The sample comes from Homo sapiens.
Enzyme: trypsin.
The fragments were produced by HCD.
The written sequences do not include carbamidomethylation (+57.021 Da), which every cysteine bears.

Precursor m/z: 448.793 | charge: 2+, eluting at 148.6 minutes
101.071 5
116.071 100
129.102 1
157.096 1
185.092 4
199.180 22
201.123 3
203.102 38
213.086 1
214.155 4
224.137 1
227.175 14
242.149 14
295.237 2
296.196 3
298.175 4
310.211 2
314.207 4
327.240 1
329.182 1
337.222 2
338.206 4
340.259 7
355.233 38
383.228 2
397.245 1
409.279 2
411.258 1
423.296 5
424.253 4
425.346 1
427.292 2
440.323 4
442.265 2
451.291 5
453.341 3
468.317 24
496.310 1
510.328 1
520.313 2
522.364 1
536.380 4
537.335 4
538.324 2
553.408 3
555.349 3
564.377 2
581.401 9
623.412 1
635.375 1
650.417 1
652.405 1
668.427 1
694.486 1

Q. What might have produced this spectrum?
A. LIQLLLSP [high, 99%]

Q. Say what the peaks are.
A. immonium Q = 101.071, y1 = 116.071, y2-H2O = 185.092, a2 = 199.180, int. LS = 201.123, y2 = 203.102, int. IQ-CO = 214.155, b2 = 227.175, int. IQ = 242.149, int. LLS-H2O = 296.196, y3-H2O = 298.175, int. LLS = 314.207, a3 = 327.240, b3-H2O = 337.222, b3-NH3 = 338.206, int. LLL = 340.259, b3 = 355.233, y4-H2O = 411.258, int. LLLS = 427.292, a4 = 440.323, b4-NH3 = 451.291, b4 = 468.317, a5 = 553.408, b5-NH3 = 564.377, b5 = 581.401, y6-H2O = 652.405, b6 = 694.486

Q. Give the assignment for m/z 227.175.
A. m/z 227.175 is labelled b2, which refers to the first 2 residues (LI), charge 1+.

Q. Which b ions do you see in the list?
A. b2, b3, b4, b5 and b6.

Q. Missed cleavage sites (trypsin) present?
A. Missed sites: 0.